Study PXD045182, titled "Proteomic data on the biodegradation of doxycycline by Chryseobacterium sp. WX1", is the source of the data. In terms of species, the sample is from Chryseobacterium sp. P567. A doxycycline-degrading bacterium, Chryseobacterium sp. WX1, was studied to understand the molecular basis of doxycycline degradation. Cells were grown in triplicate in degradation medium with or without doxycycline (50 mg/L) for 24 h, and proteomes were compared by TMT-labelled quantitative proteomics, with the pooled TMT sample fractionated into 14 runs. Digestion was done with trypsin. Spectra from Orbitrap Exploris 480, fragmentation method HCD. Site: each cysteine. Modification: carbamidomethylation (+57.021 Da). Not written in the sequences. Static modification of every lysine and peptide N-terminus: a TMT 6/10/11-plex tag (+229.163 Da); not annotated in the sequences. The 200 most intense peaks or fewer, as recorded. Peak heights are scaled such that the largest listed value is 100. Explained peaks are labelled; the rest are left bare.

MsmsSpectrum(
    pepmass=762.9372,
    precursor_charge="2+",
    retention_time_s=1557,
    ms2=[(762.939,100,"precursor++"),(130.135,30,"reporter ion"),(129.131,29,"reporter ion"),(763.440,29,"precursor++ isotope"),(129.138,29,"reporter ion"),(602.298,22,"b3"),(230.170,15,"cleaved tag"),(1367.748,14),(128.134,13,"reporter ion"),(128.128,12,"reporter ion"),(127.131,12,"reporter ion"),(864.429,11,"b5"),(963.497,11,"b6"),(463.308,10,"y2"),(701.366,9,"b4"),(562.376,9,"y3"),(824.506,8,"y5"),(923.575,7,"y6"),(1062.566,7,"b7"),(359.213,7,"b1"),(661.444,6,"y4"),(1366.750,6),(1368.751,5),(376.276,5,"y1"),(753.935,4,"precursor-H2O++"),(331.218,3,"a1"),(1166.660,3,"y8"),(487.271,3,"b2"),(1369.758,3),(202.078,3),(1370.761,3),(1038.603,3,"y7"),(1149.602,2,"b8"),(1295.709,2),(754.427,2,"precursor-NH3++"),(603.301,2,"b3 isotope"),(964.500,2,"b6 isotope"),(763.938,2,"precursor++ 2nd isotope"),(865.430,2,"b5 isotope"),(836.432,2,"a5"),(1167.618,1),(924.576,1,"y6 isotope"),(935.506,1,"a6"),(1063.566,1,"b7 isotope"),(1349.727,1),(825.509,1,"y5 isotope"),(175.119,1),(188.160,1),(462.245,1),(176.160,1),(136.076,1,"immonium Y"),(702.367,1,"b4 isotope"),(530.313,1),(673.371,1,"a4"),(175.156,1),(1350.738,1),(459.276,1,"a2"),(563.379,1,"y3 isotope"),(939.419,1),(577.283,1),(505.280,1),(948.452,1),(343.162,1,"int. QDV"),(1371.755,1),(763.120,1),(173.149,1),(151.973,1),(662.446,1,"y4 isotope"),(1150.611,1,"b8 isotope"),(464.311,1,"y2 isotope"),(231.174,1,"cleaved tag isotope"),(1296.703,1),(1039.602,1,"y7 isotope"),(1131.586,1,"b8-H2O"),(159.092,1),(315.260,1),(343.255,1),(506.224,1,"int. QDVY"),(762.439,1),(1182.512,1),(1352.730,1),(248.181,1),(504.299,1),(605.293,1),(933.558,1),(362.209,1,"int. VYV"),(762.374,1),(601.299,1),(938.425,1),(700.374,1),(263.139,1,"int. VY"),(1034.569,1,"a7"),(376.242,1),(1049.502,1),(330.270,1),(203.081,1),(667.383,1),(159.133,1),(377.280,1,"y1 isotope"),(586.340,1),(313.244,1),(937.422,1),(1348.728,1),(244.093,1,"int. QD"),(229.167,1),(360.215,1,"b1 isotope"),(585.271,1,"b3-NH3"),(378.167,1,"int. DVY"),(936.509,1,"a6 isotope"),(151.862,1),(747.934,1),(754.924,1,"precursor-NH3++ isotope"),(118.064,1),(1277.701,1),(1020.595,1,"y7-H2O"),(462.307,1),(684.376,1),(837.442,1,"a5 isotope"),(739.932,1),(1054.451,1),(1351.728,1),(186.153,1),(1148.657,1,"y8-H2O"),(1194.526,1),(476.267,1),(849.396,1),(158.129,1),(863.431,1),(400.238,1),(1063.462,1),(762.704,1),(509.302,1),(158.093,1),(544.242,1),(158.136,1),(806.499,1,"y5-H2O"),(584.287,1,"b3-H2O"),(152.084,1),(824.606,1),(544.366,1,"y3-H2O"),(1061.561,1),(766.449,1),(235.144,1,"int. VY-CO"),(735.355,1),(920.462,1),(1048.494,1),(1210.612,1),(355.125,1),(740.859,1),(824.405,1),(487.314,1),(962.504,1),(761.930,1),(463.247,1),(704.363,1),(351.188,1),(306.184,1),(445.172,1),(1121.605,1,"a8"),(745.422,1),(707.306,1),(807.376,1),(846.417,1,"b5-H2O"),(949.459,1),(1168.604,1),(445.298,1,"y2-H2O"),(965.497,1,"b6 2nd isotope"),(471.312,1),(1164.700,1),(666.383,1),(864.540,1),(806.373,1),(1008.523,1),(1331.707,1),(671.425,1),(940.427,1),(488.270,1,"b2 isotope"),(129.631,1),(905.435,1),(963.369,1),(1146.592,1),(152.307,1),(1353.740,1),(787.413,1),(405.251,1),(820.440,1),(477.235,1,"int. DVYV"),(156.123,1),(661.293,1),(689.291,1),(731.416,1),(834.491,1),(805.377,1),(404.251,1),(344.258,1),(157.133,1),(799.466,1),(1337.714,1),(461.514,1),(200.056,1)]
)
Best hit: EQDVYVVSK
Certainty: high, 99%
Modified residues: only the fixed ones
Formula: C63[13C]8H115N13[15N]2O21
Explained intensity: 85%
Protein: Periplasmic chaperone PpiD (EU348_13335, A0A411DP82)